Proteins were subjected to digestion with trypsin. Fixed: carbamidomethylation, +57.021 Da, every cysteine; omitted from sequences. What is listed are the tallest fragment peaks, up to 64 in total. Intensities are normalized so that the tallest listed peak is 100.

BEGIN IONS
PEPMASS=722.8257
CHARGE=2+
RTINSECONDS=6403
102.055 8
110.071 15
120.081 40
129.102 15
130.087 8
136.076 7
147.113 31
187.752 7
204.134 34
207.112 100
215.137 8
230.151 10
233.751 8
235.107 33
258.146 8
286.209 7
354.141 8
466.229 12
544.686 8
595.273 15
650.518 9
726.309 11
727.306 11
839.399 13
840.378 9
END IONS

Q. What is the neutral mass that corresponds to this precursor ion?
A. With 1.00728 as the proton mass, (m/z − 1.00728) × 2 = 1443.637 Da.

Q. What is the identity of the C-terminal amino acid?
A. Lysine [K].

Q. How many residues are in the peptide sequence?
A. Residues: 12.

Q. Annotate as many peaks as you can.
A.
147.113 → y1
204.134 → y2
466.229 → y4
595.273 → y5
726.309 → y6
839.399 → y7
235.107 → b2
129.102 → y1-H2O
130.087 → y1-NH3
207.112 → a2
102.055 → immonium E
120.081 → immonium F

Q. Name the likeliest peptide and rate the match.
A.
  SFENQIMEFDGK [0.99]

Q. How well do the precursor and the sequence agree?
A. Computed m/z 722.8243, giving +1.9 ppm error.

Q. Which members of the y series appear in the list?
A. y1, y2, y4, y5, y6 and y7.

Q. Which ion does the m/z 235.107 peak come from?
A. For m/z 235.107, the assignment is b2: the first 2 residues (SF), charge 1+.